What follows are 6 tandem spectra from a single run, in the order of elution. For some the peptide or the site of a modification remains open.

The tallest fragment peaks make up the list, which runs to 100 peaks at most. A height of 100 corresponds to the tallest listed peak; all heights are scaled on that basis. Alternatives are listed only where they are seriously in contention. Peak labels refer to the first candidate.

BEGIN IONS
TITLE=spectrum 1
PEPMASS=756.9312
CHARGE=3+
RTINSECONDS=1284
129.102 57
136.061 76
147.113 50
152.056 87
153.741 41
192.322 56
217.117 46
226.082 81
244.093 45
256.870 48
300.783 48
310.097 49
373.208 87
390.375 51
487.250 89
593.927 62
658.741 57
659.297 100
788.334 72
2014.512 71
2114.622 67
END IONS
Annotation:
* 147.113 = y1
* 373.208 = y3
* 487.250 = y4
* 659.297 = y6
* 788.334 = y7
* 244.093 = b2
* 129.102 = y1-H2O
* 226.082 = b2-H2O
Putative peptide: ENQS[+79.9663]EGKGSDS[+79.9663]DSEGDNPEK
Certainty: outside chance
Not ruled out: ENQS[+79.9663]EGKGS[+79.9663]DSDSEGDNPEK - outside chance; ENQSEGKGS[+79.9663]DS[+79.9663]DSEGDNPEK - outside chance; ENQS[+79.9663]EGKGSDSDS[+79.9663]EGDNPEK - outside chance
These differ only in where the modification sits.

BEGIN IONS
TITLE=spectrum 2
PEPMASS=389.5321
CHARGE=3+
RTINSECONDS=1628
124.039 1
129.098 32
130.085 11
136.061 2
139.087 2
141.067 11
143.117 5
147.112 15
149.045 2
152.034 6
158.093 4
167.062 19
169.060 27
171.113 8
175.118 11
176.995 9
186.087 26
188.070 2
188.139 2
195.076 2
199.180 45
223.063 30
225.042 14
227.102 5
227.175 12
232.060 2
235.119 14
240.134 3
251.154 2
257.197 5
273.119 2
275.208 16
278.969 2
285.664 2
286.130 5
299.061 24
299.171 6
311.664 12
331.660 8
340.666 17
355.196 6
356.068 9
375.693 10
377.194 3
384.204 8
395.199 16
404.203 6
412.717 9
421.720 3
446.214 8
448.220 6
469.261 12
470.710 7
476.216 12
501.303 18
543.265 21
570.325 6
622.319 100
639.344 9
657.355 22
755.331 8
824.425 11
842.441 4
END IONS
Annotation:
* 147.112 = y1
* 275.208 = y2
* 501.303 = y4
* 251.154 = y4²⁺
* 755.331 = y6
* 470.710 = y8²⁺
* 227.175 = b2
* 130.085 = y1-NH3
* 257.197 = y2-H2O
* 570.325 = y5-H3PO4
* 285.664 = y5-H3PO4²⁺
* 657.355 = y6-H3PO4
* 842.441 = y8-H3PO4
* 421.720 = y8-H3PO4²⁺
* 199.180 = a2
* 273.119 = int(GQS)
* 299.171 = int(LGQ)
* 355.196 = int(PEK)
Putative peptide: ILGQSS[+79.9663]PEKK
Certainty: secure
Not ruled out: none close
Order taken from the database: G3-Q4, S5-S6, P7-E8

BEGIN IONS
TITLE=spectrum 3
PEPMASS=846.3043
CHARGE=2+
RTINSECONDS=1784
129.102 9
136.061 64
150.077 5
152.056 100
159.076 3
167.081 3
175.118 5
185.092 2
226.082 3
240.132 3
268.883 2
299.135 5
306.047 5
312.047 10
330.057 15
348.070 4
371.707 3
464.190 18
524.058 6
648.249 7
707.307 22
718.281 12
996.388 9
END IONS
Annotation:
* 175.118 = y1
* 464.190 = y3
* 707.307 = y6
* 996.388 = y8
* 648.249 = y11²⁺
* 159.076 = b2
* 718.281 = y13-H3PO4²⁺
* 299.135 = b4-H3PO4
Putative peptide: ASAS[+79.9663]PDSC[+57.0215]EGSVC[+57.0215]ER
Certainty: probable
Not ruled out: none close
Order taken from the database: A1-S2, A3-S4, P5-S7, C8-E9, G10-V12, C13-E14

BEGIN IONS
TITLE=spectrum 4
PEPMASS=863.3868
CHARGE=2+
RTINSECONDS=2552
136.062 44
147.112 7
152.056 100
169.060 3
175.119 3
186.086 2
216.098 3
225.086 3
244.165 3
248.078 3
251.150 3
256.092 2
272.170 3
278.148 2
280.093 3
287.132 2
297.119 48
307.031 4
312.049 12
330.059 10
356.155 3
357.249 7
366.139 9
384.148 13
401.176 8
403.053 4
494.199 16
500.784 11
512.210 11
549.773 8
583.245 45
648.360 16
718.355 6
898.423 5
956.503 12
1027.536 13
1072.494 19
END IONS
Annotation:
* 147.112 = y1
* 357.249 = y3
* 898.423 = y8
* 1072.494 = y10
* 169.060 = b2
* 297.119 = b3
* 384.148 = b4
* 512.210 = b5
* 583.245 = b6
* 280.093 = b3-NH3
* 366.139 = b4-H2O
* 494.199 = b5-H2O
* 356.155 = a4
* 287.132 = int(SQA)
* 401.176 = int(GQSQ)
Putative peptide: [-17.0265]-QGQSQAASSSSVTS[+79.9663]PIK
Certainty: favoured
Not ruled out: [-17.0265]-QGQSQAASSSSVT[+79.9663]SPIK - outside chance; [-17.0265]-QGQSQAASSSS[+79.9663]VTSPIK - outside chance; [-17.0265]-QGQSQAASSS[+79.9663]SVTSPIK - outside chance
These differ only in where the modification sits.

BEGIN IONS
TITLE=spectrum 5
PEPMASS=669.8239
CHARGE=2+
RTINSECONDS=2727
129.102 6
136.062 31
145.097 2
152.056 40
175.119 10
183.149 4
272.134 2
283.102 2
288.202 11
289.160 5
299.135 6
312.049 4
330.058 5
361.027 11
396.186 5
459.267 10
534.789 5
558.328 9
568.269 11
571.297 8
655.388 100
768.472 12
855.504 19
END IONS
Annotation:
* 175.119 = y1
* 289.160 = y2
* 459.267 = y4
* 655.388 = y6
* 768.472 = y7
* 855.504 = y8
* 272.134 = y2-NH3
* 534.789 = y11-H3PO4²⁺
* 299.135 = b4-H3PO4
* 145.097 = a2
Putative peptide: ATS[+79.9663]GSSLPVGINR
Certainty: favoured
Not ruled out: AT[+79.9663]SGSSLPVGINR - outside chance; ATSGS[+79.9663]SLPVGINR - outside chance
These differ only in where the modification sits.

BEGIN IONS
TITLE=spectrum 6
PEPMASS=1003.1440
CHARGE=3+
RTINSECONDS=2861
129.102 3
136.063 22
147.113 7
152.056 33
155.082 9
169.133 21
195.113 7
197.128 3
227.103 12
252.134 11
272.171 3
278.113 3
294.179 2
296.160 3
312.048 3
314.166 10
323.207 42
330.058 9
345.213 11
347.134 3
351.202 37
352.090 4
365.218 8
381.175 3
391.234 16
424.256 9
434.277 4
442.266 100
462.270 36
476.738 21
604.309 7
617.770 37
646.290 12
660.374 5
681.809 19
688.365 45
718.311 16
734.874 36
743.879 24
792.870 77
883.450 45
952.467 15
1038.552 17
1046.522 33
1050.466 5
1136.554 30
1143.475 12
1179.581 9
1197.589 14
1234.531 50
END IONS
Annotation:
* 147.113 = y1
* 345.213 = y3
* 442.266 = y4
* 883.450 = y8
* 1234.531 = y11
* 617.770 = y11²⁺
* 792.870 = y15²⁺
* 1136.554 = y22²⁺
* 278.113 = b3
* 1197.589 = b13
* 129.102 = y1-H2O
* 424.256 = y4-H2O
* 952.467 = y9-H3PO4
* 476.738 = y9-H3PO4²⁺
* 743.879 = y15-H3PO4²⁺
* 347.134 = b4-H2O
* 718.311 = b8-H2O
* 1179.581 = b13-H2O
* 155.082 = int(PG)
* 169.133 = int(PV-CO)
* 195.113 = int(PP)
* 197.128 = int(PV)
* 227.103 = int(PE)
* 252.134 = int(PGP)
* 294.179 = int(PPV)
* 296.160 = int(PPT)
* 351.202 = int(PGPV)
* 352.090 = int(PSS[+79.9663])
* 365.218 = int(PPVA)
* 381.175 = int(PEPG)
* 391.234 = int(PPPV)
* 462.270 = int(PPPVA)
Putative peptide: YGGSVGSQPPPVAPEPGPVPSS[+79.9663]PSQEPPTK
Certainty: probable
Not ruled out: none close
Order taken from the database: Y1-G3, S4-Q8, P9-A13, P14-E15, P16-V19, P20-S22, P23-E26, P28-T29

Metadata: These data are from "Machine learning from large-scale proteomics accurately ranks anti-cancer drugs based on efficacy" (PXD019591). This sample is of Homo sapiens origin. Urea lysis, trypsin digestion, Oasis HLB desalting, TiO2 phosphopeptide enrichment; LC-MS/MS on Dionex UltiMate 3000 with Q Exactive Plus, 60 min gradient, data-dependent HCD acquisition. Sample conditions: material: cancer cell line. The proteins were cleaved with trypsin. For these measurements the instrument was Q Exactive Plus.